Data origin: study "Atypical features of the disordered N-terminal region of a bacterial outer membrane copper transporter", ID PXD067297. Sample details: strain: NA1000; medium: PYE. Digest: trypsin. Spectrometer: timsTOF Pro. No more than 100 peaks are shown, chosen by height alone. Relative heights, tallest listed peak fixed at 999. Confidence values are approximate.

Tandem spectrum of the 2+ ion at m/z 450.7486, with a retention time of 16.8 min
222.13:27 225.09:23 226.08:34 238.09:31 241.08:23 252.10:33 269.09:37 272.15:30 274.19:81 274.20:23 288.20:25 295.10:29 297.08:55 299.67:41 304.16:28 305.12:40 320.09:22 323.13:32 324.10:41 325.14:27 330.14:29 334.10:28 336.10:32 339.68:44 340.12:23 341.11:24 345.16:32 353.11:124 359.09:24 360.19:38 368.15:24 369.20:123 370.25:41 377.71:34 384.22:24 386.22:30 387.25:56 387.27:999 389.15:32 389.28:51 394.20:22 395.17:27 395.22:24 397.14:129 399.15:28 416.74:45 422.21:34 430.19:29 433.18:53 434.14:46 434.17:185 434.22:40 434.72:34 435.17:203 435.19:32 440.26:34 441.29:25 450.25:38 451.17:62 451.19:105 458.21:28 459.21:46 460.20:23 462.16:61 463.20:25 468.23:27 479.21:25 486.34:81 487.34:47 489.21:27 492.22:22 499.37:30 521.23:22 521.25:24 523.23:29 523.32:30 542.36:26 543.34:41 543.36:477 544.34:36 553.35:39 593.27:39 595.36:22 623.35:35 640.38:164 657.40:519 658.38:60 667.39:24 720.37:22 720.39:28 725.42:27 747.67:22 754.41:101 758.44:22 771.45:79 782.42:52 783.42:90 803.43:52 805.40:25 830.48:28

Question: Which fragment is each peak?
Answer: 274.19 -> y2 +VR; 387.27 -> y3 +L; 486.34 -> y4 +V; 543.36 -> y5 +G; 657.40 -> y6 +N; 771.45 -> y7 +N; 386.22 -> y7++; 640.38 -> y6-NH3; 754.41 -> y7-NH3; 377.71 -> y7-NH3++; 226.08 -> b2-H2O; 340.12 -> b3-H2O; 341.11 -> b3-NH3; 397.14 -> b4-H2O; 330.14 -> a3; 487.34 -> y4 13C

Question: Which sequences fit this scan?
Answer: {"ENNGVLVR": 0.99}

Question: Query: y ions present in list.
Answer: y2, y3, y4, y5, y6 and y7.

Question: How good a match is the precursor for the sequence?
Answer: Error in ppm: +0.2 (calculated m/z 450.7485).